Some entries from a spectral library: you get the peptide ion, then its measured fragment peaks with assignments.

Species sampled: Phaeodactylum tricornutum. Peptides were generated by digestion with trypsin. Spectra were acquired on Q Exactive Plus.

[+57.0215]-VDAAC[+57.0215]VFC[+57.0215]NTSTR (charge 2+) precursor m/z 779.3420
mz 110.071 abund 7
mz 115.086 abund 3
mz 120.081 abund 10 [Imm-F]
mz 129.065 abund 3
mz 129.102 abund 100 [a1]
mz 130.085 abund 4
mz 133.043 abund 6 [Imm-C(cam)]
mz 136.075 abund 14
mz 141.101 abund 3
mz 143.117 abund 21
mz 147.112 abund 8
mz 155.081 abund 4
mz 158.092 abund 3 [y1-17]
mz 159.076 abund 4
mz 169.096 abund 4
mz 171.112 abund 3
mz 175.118 abund 19 [y1]
mz 184.107 abund 5
mz 186.123 abund 4
mz 197.127 abund 3
mz 199.107 abund 3
mz 200.138 abund 8
mz 201.123 abund 3
mz 212.102 abund 4
mz 214.117 abund 3
mz 216.096 abund 4 [internal NT]
mz 218.149 abund 3
mz 226.117 abund 3
mz 227.101 abund 5
mz 228.134 abund 16
mz 232.111 abund 3
mz 244.128 abund 16 [a2]
mz 244.165 abund 3
mz 272.123 abund 65 [b2]
mz 276.165 abund 3 [y2]
mz 298.138 abund 5
mz 301.186 abund 3
mz 303.111 abund 3 [internal AAC[+57.0215]]
mz 311.170 abund 3
mz 327.129 abund 4
mz 327.201 abund 3
mz 343.160 abund 53 [b3]
mz 363.198 abund 5 [y3]
mz 368.192 abund 4
mz 414.197 abund 15 [b4]
mz 431.225 abund 4
mz 448.252 abund 3
mz 464.245 abund 4 [y4]
mz 473.243 abund 3
mz 483.218 abund 10
mz 574.224 abund 3 [b5]
mz 578.288 abund 7 [y5]
mz 599.348 abund 11
mz 699.376 abund 4
mz 738.316 abund 14 [y6]
mz 868.362 abund 3 [y7-17]
mz 885.382 abund 36 [y7]
mz 984.451 abund 21 [y8]
mz 1127.468 abund 3 [y9-17]
mz 1144.484 abund 29 [y9]
mz 1200.596 abund 3
mz 1215.516 abund 22 [y10]
mz 1286.556 abund 17 [y11]
mz 1401.585 abund 10 [y12]
Confidence: 0.85